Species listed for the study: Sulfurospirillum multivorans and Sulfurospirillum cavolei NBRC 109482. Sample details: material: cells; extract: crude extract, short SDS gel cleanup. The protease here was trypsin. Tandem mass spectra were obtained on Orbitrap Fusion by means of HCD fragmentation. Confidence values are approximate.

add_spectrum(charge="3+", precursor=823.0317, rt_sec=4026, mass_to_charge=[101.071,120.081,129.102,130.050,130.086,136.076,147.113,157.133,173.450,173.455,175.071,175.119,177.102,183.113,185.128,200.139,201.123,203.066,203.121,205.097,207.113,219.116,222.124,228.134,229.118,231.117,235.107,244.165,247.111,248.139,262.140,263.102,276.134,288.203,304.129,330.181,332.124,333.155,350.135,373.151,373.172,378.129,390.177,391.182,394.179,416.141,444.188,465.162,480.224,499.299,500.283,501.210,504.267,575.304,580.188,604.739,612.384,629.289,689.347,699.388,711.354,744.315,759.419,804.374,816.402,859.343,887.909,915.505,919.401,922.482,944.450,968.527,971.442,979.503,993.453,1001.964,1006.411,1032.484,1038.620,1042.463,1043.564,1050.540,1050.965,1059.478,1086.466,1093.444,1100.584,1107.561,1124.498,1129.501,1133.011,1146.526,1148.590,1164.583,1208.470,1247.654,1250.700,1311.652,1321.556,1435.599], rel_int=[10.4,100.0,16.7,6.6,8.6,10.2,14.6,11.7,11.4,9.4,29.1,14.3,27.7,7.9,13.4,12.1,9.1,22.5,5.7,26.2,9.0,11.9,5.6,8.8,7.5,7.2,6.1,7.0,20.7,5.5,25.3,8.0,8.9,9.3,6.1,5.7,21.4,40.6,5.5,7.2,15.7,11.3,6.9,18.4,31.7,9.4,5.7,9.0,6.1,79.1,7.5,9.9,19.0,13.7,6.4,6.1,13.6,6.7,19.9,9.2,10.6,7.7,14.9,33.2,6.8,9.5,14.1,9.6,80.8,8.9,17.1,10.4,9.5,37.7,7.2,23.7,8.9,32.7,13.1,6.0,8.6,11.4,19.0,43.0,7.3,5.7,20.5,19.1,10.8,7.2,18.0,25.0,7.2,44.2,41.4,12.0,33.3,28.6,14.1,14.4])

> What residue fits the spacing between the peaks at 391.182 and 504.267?
Between the peaks lies a gap of 113.085, matching leucine or isoleucine (L/I), for which the residue mass is 113.084.

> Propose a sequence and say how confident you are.
DSFDDLERDDLNLDDNALEDK
Confidence in the match: confident, 99%
Next best: -

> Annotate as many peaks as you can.
| m/z | ion |
|---|---|
| 120.08 | immonium F |
| 129.10 | y1-H2O |
| 130.09 | y1-NH3 |
| 147.11 | y1 |
| 157.13 | internal AL-CO |
| 175.07 | a2 |
| 185.13 | internal AL |
| 200.14 | internal LN-CO |
| 201.12 | internal DL-CO |
| 203.07 | b2 |
| 207.11 | internal SF-CO |
| 228.13 | internal LN |
| 229.12 | internal DL |
| 235.11 | internal SF |
| 262.14 | y2 |
| 263.10 | internal FD |
| 332.12 | b3-H2O |
| 350.14 | b3 |
| 373.17 | y3-H2O |
| 378.13 | internal FDD |
| 391.18 | y3 |
| 394.18 | y7-NH3²⁺ |
| 416.14 | internal DDNA |
| 465.16 | b4 |
| 504.27 | y4 |
| 575.30 | y5 |
| 580.19 | b5 |
| 604.74 | b10²⁺ |
| 689.35 | y6 |
| 804.37 | y7 |
| 887.91 | y15²⁺ |
| 919.40 | y8 |
| 944.45 | y16²⁺ |
| 993.45 | y17-NH3²⁺ |
| 1001.96 | y17²⁺ |
| 1032.48 | y9 |
| 1050.97 | y18-NH3²⁺ |
| 1059.48 | y18²⁺ |
| 1093.44 | b9 |
| 1124.50 | y19-NH3²⁺ |
| 1129.50 | y10-NH3 |
| 1133.01 | y19²⁺ |
| 1146.53 | y10 |
| 1208.47 | b10 |
| 1321.56 | b11 |
| 1435.60 | b12 |

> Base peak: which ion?
Peak at m/z 120.081, assigned immonium F: the immonium ion of phenylalanine.

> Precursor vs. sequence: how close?
The calculated m/z is 823.0296, so the error is +2.5 ppm.

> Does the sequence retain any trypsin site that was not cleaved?
1 missed, following R8.

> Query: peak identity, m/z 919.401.
The peak at m/z 919.401 comes from y8, that is, the last 8 residues (DDNALEDK), charge 1+.